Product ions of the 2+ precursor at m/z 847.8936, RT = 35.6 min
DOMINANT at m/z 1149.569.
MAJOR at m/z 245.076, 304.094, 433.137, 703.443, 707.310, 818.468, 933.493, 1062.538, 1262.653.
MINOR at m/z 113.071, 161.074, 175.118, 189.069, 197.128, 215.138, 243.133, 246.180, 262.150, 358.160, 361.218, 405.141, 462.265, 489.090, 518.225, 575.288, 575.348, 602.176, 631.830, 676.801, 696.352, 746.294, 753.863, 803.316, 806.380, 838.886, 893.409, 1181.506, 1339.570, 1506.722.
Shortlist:
1) GMDELSEDDKLTVSR (99%)
Formula: C68H115N19O29S
Mass error: -6.0 ppm
Explained intensity: 76%
Backbone bonds with an ion: 13 of 14
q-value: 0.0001
Protein match: ATP synthase subunit beta (LOC116305101, A0A6P8IV21)
Position in protein: 470-484
Neutral mass: 1693.773 Da
Peak labels: {"1149.569": "y(10)", "1062.538": "y(9)", "304.094": "b(3)", "245.076": "internal DE", "933.493": "y(8)", "1262.653": "y(11)", "433.137": "b(4)", "703.443": "y(6)", "818.468": "y(7)", "575.288": "y(10)++", "462.265": "y(4)", "215.138": "internal LT", "631.830": "y(11)++", "753.863": "y(13)++", "243.133": "internal EL", "575.348": "y(5)", "696.352": "y(12)++", "175.118": "y(1)", "262.150": "y(2)", "189.069": "b(2)", "838.886": "p-H2O++", "161.074": "a(2)", "361.218": "y(3)", "1506.722": "y(13)", "405.141": "a(4)", "197.128": "internal LT-H2O", "358.160": "internal DEL"}

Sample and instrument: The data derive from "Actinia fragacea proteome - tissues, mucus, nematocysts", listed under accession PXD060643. The sample was obtained from Actinia fragacea. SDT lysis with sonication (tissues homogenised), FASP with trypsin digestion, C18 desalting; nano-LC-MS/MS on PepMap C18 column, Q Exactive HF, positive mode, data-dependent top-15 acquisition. Sample details: extract: SDT buffer protein extract, trypsin digest. Proteins were subjected to digestion with trypsin. Spectra from Q Exactive HF, fragmentation method HCD.